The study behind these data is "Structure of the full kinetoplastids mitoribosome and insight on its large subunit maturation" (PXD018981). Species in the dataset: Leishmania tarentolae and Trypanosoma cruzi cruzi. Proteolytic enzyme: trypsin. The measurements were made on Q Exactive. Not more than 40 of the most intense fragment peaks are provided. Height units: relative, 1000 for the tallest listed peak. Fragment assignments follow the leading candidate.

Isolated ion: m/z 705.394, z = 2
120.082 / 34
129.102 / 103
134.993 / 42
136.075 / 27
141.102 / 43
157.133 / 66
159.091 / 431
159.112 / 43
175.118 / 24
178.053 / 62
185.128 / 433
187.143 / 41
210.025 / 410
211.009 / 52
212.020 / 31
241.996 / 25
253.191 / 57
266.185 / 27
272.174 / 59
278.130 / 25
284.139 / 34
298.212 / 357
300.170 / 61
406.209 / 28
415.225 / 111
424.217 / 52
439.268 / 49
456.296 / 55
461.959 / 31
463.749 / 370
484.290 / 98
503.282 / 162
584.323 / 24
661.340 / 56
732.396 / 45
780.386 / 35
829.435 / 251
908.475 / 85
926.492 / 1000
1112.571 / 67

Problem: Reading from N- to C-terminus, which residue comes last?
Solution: K, that is, lysine.

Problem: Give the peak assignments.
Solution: 503.282 [y5+]; 732.396 [y8+]; 829.435 [y9+]; 415.225 [y9++]; 926.492 [y10+]; 463.749 [y10++]; 1112.571 [y11+]; 185.128 [b2+]; 298.212 [b3+]; 484.290 [b4+]; 129.102 [y1-H2O+]; 908.475 [y10-H2O+]; 157.133 [a2+]; 456.296 [a4+]; 272.174 [internal-LW-CO]; 284.139 [internal-WP]; 300.170 [internal-LW]; 424.217 [internal-PPAGT]; 159.091 [imm W]

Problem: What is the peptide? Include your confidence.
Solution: ALLWPPAGTPSATK, secure

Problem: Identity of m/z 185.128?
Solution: The peak at m/z 185.128 comes from b2+, that is, the first 2 residues (AL), charge 1+.